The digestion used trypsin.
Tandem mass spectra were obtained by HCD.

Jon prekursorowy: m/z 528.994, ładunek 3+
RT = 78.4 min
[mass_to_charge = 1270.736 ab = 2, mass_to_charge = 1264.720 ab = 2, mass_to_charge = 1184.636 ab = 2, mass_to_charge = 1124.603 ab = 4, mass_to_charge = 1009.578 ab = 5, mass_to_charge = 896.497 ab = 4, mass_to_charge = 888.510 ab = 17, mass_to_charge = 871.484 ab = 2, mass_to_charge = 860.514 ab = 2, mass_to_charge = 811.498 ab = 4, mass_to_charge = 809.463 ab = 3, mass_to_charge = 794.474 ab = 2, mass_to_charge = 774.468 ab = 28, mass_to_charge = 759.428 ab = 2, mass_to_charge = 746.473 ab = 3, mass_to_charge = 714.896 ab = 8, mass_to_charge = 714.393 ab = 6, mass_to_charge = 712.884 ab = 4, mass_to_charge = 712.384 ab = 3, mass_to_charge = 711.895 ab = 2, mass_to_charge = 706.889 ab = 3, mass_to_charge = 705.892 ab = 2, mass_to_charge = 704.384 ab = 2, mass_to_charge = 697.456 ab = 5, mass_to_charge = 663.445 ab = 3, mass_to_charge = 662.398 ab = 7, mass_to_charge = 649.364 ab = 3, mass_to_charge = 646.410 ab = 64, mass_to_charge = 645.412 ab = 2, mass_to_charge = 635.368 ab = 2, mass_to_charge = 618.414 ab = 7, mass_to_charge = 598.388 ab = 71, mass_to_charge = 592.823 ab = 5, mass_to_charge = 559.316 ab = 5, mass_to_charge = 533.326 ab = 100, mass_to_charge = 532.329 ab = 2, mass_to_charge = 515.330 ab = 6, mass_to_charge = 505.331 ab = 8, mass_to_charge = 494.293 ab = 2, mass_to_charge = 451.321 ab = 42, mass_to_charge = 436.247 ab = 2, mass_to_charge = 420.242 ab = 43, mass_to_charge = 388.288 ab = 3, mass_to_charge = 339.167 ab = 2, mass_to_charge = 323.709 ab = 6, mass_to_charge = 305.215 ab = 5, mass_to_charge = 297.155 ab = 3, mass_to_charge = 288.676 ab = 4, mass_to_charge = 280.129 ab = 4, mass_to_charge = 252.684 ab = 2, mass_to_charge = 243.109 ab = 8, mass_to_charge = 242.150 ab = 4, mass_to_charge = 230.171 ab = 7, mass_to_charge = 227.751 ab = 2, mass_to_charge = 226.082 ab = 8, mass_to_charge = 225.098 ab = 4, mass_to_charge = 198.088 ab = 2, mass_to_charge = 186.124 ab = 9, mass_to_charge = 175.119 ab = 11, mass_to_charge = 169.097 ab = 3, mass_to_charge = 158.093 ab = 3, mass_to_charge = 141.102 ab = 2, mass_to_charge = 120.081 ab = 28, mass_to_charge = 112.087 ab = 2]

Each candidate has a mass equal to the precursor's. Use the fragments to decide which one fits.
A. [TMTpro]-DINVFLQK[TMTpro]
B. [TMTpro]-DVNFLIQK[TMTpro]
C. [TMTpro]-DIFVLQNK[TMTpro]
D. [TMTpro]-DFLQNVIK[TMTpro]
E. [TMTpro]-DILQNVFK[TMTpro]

E, namely [TMTpro]-DILQNVFK[TMTpro]. In terms of matched b and y ions, the counts are 3 for A, 2 for B, 3 for C, 2 for D and 9 for E.

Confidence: 99%
Explained peaks:
m/z 533.326: b2
m/z 598.388: y2
m/z 646.410: b3
m/z 420.242: b1
m/z 451.321: y1
m/z 774.468: b4
m/z 120.081: immonium F
m/z 888.510: b5
m/z 505.331: a2
m/z 243.109: int(QN)
m/z 618.414: a3
m/z 305.215: intact tag
m/z 697.456: y3
m/z 811.498: y4
m/z 242.150: int(LQ)
m/z 746.473: a4
m/z 860.514: a5
m/z 871.484: b5-NH3
m/z 794.474: y4-NH3